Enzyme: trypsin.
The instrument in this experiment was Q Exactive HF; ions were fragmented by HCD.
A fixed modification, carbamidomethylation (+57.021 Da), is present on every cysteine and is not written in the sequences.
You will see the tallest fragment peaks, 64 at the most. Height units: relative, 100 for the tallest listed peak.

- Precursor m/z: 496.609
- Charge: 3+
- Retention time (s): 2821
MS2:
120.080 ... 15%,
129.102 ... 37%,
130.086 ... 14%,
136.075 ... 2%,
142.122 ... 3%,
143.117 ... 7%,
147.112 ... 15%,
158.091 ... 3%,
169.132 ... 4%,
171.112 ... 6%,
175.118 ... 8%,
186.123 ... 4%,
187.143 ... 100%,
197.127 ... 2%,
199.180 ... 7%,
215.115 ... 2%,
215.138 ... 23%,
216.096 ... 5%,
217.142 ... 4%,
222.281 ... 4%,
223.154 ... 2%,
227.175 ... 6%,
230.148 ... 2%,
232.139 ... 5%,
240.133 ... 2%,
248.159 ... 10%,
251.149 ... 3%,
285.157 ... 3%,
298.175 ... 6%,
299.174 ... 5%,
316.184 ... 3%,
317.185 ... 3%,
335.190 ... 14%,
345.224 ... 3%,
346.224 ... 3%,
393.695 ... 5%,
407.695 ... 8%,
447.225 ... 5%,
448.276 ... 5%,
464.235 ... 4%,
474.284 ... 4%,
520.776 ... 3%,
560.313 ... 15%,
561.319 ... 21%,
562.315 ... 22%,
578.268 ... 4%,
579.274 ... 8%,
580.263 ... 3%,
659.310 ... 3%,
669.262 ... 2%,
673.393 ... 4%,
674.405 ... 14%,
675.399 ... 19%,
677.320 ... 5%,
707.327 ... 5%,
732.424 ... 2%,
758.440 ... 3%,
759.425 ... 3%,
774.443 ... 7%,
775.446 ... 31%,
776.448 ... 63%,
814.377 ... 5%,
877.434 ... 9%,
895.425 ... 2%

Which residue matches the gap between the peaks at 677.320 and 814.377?
The residue mass of histidine (H) is 137.059, which matches the gap of 137.057.

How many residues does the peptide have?
Number of residues: 13.

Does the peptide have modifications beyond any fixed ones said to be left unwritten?
No reportable modification.

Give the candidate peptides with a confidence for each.
KQDGFTHILLSTK (very strong, 99%)

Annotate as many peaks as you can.
129.10: y1-H2O | 120.08: b2-H2O++ | 147.11: y1 | 130.09: y1-NH3 | 335.19: y3 | 248.16: y2 | 407.70: b7++ | 677.32: b6 | 448.28: y4 | 814.38: b7 | 464.24: b8++ | 520.78: b9++ | 317.19: y3-H2O | 659.31: b6-H2O | 230.15: y2-H2O | 240.13: b2-NH3

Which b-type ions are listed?
b6, b7, b8 and b9.

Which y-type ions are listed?
y1, y2, y3 and y4.